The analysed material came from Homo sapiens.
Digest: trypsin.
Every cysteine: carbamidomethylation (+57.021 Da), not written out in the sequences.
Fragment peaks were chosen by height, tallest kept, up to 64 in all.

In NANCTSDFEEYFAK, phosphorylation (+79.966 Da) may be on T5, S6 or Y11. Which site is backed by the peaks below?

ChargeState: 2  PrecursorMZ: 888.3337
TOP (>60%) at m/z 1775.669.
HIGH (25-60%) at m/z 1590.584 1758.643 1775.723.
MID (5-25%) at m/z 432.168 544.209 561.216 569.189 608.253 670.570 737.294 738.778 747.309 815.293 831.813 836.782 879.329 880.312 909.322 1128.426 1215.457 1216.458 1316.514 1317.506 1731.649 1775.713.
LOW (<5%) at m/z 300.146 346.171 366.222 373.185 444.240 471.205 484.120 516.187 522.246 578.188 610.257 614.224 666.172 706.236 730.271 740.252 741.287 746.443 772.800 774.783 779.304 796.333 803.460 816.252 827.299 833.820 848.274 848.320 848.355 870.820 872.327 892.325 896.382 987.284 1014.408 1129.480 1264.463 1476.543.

The fragment evidence, y4 at 608.253, y5 at 737.294 and y8 at 1128.426, agrees with Y11 but not with S6. Y11 accounts for b5 at 561.216, y5 at 737.294 and y8 at 1128.426, which T5 cannot do. NANCTSDFEEY(ph)FAK, modified at Y11.

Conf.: 99%
Ion assignments: parent = 1775.67, y12 = 1590.58, y8 = 1128.43, y9+i = 1216.46, b5 = 561.22, y5 = 737.29, y9 = 1215.46, parent-H2O^2 = 879.33, y4 = 608.25, y11^2 = 738.78, y10 = 1316.51, y11 = 1476.54, b8-H2O = 892.33, y11-NH3^2 = 730.27, y6-H2O = 848.32